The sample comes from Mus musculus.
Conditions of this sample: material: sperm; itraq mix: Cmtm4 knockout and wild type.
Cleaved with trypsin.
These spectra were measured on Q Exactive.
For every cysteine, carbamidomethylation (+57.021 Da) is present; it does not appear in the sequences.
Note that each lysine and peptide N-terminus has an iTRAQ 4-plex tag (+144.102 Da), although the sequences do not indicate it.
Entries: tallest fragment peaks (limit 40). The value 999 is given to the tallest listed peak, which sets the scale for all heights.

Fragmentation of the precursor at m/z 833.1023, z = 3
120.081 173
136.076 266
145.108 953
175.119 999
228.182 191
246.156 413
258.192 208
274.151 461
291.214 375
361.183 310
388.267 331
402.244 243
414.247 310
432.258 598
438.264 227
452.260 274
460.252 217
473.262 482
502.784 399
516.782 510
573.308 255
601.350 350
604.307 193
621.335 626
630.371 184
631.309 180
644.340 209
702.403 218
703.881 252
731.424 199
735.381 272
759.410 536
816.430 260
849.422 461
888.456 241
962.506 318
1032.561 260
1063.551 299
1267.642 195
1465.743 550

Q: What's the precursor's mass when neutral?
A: Subtract 1.00728 from the m/z and multiply the result by 3: 2496.285 Da.

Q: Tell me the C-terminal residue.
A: R, that is, arginine.

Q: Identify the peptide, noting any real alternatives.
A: ESVGNKEPTGFTLNNPSYVR (99%)

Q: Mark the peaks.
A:
120.081  F immonium
136.076  Y immonium
145.108  cleaved tag
175.119  y1
246.156  a1
274.151  b1
361.183  b2
402.244  internal KE
432.258  a3
452.260  b6^2+
460.252  b3
516.782  b7^2+
573.308  internal GNKE
604.307  y5-NH3
621.335  y5
644.340  b10^2+
735.381  y6
816.430  b13-NH3^2+
849.422  y7
962.506  y8
1032.561  b7
1063.551  y9
1267.642  y11
1465.743  y13

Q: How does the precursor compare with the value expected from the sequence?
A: The theoretical m/z is 833.1024, which gives an error of -0.1 ppm.